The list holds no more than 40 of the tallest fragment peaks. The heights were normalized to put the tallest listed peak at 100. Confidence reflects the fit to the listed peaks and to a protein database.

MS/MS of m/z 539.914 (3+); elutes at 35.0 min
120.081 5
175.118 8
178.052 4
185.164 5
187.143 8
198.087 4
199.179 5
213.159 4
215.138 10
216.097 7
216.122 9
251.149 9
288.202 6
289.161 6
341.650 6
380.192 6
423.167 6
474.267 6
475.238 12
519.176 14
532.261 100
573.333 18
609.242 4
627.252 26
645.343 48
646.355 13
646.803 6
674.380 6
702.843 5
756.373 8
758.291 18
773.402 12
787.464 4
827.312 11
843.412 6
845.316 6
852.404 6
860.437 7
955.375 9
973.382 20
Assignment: IHESC(cam)MSQIGWNR
Estimated confidence: 0.98
Alternative assignments: none close
Formula: C67H104N22O21S2 | Intensity explained: 70% | Backbone bonds with an ion: 10 of 12 | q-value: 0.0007 | Measured neutral mass: 1616.720 Da | Specificity: one end was not made by the enzyme | Residues the ladder does not order: I1-H2, S4-C5
Peak annotations:
120.081 5 ?
175.118 8 y1
178.052 4 ?
185.164 5 ?
187.143 8 ?
198.087 4 int. SQ-H2O
199.179 5 ?
213.159 4 ?
215.138 10 ?
216.097 7 int. SQ
216.122 9 ?
251.149 9 b2
288.202 6 ?
289.161 6 y2
341.650 6 ?
380.192 6 b3
423.167 6 b7 2+
474.267 6 ?
475.238 12 y3
519.176 14 ?
532.261 100 y4
573.333 18 ?
609.242 4 b5-H2O
627.252 26 b5
645.343 48 y5
646.355 13 ?
646.803 6 ?
674.380 6 ?
702.843 5 ?
756.373 8 y6-NH3
758.291 18 b6
773.402 12 y6
787.464 4 ?
827.312 11 b7-H2O
843.412 6 y7-NH3
845.316 6 b7
852.404 6 ?
860.437 7 y7
955.375 9 b8-H2O
973.382 20 b8

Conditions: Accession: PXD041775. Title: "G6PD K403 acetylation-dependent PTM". The sample is from Homo sapiens. Sample conditions: strain: HEK293T; material: immunoprecipitated Flag-tagged G6PD (gel band); extract: anti-Flag immunoprecipitation, in-gel tryptic digest. Digestion: trypsin. How were the spectra acquired? On Q Exactive, using HCD.